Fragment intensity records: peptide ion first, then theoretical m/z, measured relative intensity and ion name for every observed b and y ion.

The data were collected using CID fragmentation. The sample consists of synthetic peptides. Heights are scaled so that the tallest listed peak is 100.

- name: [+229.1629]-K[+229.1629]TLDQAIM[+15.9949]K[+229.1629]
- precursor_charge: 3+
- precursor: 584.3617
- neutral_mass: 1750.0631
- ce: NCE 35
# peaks
376.2757 | 19% "y1+"
401.2836 | 6% "b3++"
458.7970 | 100% "b4++"
522.8263 | 12% "b5++"
523.3112 | 25% "y2+"
558.3448 | 44% "b6++"
614.8869 | 31% "b7++"
688.4758 | 12% "b2+"
835.4909 | 19% "y5+"

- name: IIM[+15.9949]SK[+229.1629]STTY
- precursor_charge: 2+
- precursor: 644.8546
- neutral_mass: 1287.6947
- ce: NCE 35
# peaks
227.1754 | 3% "b2+"
283.1288 | 17% "y2+"
374.2108 | 8% "b3+"
384.1765 | 4% "y3+"
409.7540 | 12% "b5++"
453.2700 | 7% "b6++"
458.2529 | 2% "y6++"
461.2428 | 4% "b4+"
471.2086 | 18% "y4+"
503.7939 | 13% "b7++"
531.7706 | 30% "y7++"
554.3177 | 100% "b8++"
588.3126 | 7% "y8++"
818.5007 | 35% "b5+"
828.4664 | 4% "y5+"
905.5328 | 11% "b6+"
915.4985 | 20% "y6+"
1006.5804 | 23% "b7+"
1062.5339 | 9% "y7+"
1107.6282 | 1% "b8+"

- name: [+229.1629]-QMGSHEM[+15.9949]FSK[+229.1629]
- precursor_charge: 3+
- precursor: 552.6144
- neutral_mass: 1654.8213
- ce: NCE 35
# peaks
305.6917 | 3% "y3++"
358.2288 | 4% "b1+"
376.2757 | 51% "y1+"
379.2094 | 1% "y4++"
385.6945 | 38% "b5++"
443.7307 | 3% "y5++"
450.2158 | 100% "b6++"
463.3078 | 52% "y2+"
489.2693 | 6% "b2+"
512.2602 | 7% "y6++"
523.7335 | 58% "b7++"
546.2907 | 48% "b3+"
584.2869 | 4% "y8++"
597.2677 | 13% "b8++"
610.3762 | 61% "y3+"
633.3228 | 27% "b4+"
640.7837 | 10% "b9++"
649.8072 | 4% "y9++"
757.4116 | 23% "y4+"
770.3817 | 24% "b5+"
886.4542 | 6% "y5+"
899.4243 | 4% "b6+"

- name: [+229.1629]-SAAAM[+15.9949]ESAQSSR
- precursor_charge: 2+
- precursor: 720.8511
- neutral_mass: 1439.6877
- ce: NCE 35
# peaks
262.1510 | 4% "y2+"
317.2022 | 28% "b1+"
318.1590 | 8% "y6++"
349.1830 | 14% "y3+"
382.6803 | 3% "y7++"
388.2393 | 31% "b2+"
459.2765 | 51% "b3+"
477.2416 | 9% "y4+"
527.2351 | 1% "y10++"
530.3136 | 40% "b4+"
548.2787 | 14% "y5+"
562.7537 | 6% "y11++"
635.3107 | 100% "y6+"
677.3490 | 20% "b5+"
764.3533 | 13% "y7+"
806.3916 | 70% "b6+"
893.4236 | 22% "b7+"
911.3887 | 6% "y8+"
964.4607 | 24% "b8+"
982.4258 | 22% "y9+"
1053.4629 | 30% "y10+"
1092.5193 | 21% "b9+"
1124.5001 | 23% "y11+"
1179.5513 | 5% "b10+"
1266.5834 | 8% "b11+"

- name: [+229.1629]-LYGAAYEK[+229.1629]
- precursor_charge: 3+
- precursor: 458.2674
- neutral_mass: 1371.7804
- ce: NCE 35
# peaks
253.1628 | 2% "y2++"
334.6945 | 47% "y3++"
343.2543 | 1% "b1+"
370.2130 | 11% "y4++"
376.2757 | 69% "y1+"
405.7316 | 7% "y5++"
505.3183 | 100% "y2+"
506.3176 | 35% "b2+"
563.3391 | 7% "b3+"
634.3762 | 23% "b4+"
668.3817 | 61% "y3+"
705.4133 | 21% "b5+"
739.4188 | 19% "y4+"